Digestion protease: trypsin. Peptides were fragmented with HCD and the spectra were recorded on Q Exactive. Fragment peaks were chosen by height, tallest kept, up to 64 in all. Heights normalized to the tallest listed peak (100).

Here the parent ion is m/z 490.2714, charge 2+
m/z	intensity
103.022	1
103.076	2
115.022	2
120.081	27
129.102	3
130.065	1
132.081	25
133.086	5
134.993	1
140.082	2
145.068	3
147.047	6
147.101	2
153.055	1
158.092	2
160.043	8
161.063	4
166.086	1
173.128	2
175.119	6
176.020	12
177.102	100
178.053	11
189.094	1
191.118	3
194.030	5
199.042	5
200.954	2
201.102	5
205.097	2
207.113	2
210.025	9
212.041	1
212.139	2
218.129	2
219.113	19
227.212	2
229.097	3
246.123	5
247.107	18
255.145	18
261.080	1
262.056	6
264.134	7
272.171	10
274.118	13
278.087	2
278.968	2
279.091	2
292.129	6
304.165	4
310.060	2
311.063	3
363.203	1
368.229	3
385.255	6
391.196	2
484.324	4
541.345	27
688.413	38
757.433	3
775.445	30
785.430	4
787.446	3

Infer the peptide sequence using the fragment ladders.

For the precursor at m/z 490.2714 in charge state 2+, the neutral mass is 978.528 Da.

y ladder, read from the C-terminal end, beginning with water plus a proton (19.018):
y1 175.119: +156.101 = R
y2 272.171: +97.052 = P
y3 385.255: +113.084 = L/I
y4 484.324: +99.069 = V
y5 541.345: +57.021 = G
y6 688.413: +147.068 = F
y7 775.445: +87.032 = S
Beyond the last y ion, up to the whole peptide (MH+): 204.09 = F with the terminal +57.02

b series, N-terminal end first, starting from the mass of a proton (1.007):
b1 205.097: +204.090 = F with the terminal +57.02
b2 292.129: +87.032 = S

Result: (cam)-FSFGVLPR, 978.529 Da (calculated). Note that the steps do not separate L from I.

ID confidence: 0.90
Identified fragments: 120.081 (imm F); 158.092 (y1-17); 175.119 (y1); 177.102 (a1); 205.097 (b1); 255.145 (y2-17); 264.134 (a2); 272.171 (y2); 274.118 (b2-18); 292.129 (b2); 304.165 (internal-FGV); 368.229 (y3-17); 385.255 (y3); 391.196 (internal-SFGV); 484.324 (y4); 541.345 (y5); 688.413 (y6); 757.433 (y7-18); 775.445 (y7)